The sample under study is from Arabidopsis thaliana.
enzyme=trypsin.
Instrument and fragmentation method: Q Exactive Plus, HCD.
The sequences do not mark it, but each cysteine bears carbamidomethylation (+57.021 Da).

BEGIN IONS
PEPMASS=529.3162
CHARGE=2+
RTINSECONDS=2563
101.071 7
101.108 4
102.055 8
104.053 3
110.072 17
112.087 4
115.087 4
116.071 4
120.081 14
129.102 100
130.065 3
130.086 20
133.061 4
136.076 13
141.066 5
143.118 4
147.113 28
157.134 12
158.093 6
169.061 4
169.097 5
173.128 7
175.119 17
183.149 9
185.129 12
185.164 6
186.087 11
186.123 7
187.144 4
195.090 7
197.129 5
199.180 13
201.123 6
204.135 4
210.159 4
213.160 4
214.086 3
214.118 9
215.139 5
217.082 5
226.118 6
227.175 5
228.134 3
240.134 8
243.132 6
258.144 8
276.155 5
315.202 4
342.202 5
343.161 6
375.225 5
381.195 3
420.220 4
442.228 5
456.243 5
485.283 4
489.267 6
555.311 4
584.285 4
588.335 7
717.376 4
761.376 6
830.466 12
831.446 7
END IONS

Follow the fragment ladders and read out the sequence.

The 2+ precursor at m/z 529.3162 corresponds to a neutral mass of 1056.618 Da.

y series, read from the C-terminus, starting from water plus a proton (19.018):
y1 147.113: +128.095 = K
y2 276.155: +129.042 = E
y3 375.225: +99.070 = V
y4 489.267: +114.042 = N
y5 588.335: +99.068 = V
y6 717.376: +129.041 = E
y7 830.466: +113.090 = L/I
MH+ exceeds the last y ion by 227.16, corresponding to a gap that could be K + V

Together the steps give <227.16>LEVNVEK, with each open stretch written as its mass. Mass does not tell L from I, so L stands for either.

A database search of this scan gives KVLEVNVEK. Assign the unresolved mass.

KV weighs 227.163, for the gap of 227.16.
Whole peptide: calculated 1056.618 Da, measured 1056.618.

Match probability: 0.99
Fragment matches:
  147.113 y1 +K
  276.155 y2 +E
  375.225 y3 +V
  489.267 y4 +N
  588.335 y5 +V
  717.376 y6 +E
  830.466 y7 +L
  129.102 y1-H2O
  130.086 y1-NH3
  258.144 y2-H2O
  210.159 b2-H2O
  101.108 a1
  342.202 internal VLE
  343.161 internal EVN
  442.228 internal EVNV
  456.243 internal LEVN
  102.055 immonium E